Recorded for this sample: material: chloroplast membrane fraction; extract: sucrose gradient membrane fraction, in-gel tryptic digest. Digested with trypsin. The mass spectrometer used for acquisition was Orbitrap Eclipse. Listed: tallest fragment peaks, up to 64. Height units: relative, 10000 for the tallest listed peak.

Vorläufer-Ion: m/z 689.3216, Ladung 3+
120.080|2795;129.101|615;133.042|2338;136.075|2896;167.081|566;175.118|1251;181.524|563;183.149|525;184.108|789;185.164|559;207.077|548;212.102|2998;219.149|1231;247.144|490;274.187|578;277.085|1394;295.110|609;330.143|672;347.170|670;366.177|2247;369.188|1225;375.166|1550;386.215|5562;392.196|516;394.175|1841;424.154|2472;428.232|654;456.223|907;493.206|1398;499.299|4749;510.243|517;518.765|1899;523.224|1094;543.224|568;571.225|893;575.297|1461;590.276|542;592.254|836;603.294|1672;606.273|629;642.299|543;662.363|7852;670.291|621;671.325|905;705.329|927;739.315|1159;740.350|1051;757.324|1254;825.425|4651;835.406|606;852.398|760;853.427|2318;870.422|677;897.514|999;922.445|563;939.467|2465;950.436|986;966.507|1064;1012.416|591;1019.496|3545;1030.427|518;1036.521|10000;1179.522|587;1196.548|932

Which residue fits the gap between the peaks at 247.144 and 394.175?
The interval measures 147.031 and matches methionine (M) with oxidation, residue mass 147.035.

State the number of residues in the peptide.
It has 16 residues.

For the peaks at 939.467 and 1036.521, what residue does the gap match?
Difference 97.054, in line with proline (P) (residue mass 97.053).

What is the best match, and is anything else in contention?
  VFM[+15.9949]EFSLC[+57.0215]PNYYLPNR (confidence 99%)

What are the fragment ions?
1036.521 -> y8, 662.363 -> y5, 386.215 -> y3, 499.299 -> y4, 825.425 -> y6, 1019.496 -> y8-NH3, 212.102 -> int. PN, 136.075 -> immonium Y, 120.080 -> immonium F, 424.154 -> int. FM[+15.9949]E, 939.467 -> y7, 133.042 -> immonium C(cam), 518.765 -> y8^2, 394.175 -> b3, 375.166 -> int. PNY, 277.085 -> int. M[+15.9949]E, 757.324 -> b6, 175.118 -> y1, 219.149 -> a2, 369.188 -> y3-NH3, 739.315 -> b6-H2O, 523.224 -> b4, 1196.548 -> y9, 571.225 -> int. FM[+15.9949]EF, 184.108 -> int. PN-CO, 852.398 -> b7-H2O, 670.291 -> b5, 295.110 -> int. FM[+15.9949], 1179.522 -> y9-NH3, 922.445 -> y7-NH3, 642.299 -> a5, 247.144 -> b2

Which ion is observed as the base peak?
m/z: 1036.521 | Ion: y8 | Description: the last 8 residues (PNYYLPNR), charge 1+

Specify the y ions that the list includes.
y1, y3, y4, y5, y6, y7, y8 and y9.